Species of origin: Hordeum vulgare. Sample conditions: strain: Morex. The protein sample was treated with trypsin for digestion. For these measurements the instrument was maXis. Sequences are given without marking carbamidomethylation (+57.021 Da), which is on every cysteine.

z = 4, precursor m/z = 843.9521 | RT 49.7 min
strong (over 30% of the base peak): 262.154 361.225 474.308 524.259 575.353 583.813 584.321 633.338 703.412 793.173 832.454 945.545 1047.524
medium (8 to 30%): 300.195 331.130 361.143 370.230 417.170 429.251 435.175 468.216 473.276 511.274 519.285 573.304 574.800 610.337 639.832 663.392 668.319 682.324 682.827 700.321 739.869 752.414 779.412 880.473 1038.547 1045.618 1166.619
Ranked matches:
1) LVSFHPAQGTQVGNSEVNVHNLVIEQTLVSR (strong)
Elemental formula: C147H238N44O47 | Mass error: +6.1 ppm | Explained intensity: 61% | Precursor neutral mass: 3371.779 Da | Order not fixed by the main ion series: L1-S3, F4-H5, P6-A7, G9-T10, G13-V23, S30-R31
Interpreted peaks:
- 262.154: y2
- 300.195: b3
- 331.130: NSE internal
- 361.225: y3
- 429.251: b4-H2O
- 473.276: y8²⁺
- 474.308: y4
- 574.800: b11-H2O²⁺
- 575.353: y5
- 583.813: b11²⁺
- 584.321: b5
- 633.338: b12²⁺
- 703.412: y6
- 752.414: b7
- 832.454: y7
- 880.473: b8
- 945.545: y8
- 1038.547: b10
- 1166.619: b11